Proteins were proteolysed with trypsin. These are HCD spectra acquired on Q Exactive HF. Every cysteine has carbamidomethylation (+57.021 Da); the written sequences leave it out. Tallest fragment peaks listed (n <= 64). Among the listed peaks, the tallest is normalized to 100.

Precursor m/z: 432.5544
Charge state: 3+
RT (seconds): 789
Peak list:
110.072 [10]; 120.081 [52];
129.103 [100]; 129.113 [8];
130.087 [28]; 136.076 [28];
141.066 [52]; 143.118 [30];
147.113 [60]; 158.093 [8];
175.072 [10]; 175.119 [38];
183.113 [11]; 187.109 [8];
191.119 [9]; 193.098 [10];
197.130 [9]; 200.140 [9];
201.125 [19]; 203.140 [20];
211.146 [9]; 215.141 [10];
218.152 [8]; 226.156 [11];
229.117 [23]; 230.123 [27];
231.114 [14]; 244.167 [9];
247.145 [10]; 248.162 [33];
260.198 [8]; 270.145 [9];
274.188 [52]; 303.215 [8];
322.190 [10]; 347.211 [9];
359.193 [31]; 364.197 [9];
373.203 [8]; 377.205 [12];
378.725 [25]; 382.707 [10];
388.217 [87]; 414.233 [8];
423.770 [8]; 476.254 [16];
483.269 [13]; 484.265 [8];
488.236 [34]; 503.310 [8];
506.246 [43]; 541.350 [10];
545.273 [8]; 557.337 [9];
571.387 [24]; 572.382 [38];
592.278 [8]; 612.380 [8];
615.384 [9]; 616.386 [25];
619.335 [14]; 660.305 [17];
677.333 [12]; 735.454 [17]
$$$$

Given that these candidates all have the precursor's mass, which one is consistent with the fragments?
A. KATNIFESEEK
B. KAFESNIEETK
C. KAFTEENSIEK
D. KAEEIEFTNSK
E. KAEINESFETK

KAFESNIEETK, option B. Matched fragment ions of the b and y series: 2 for A, 9 for B, 3 for C, 2 for D and 4 for E.

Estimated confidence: 99%
Ions assigned: Imm-F 120.081, y1-H2O 129.103, y1-NH3 130.087, y1 147.113, b2-NH3 183.113, b2 200.140, y2 248.162, b3 347.211, y3-H2O 359.193, y3 377.205, b4 476.254, y4-H2O 488.236, y4 506.246, b5-H2O 545.273, y5 619.335, b6-NH3 660.305, b6 677.333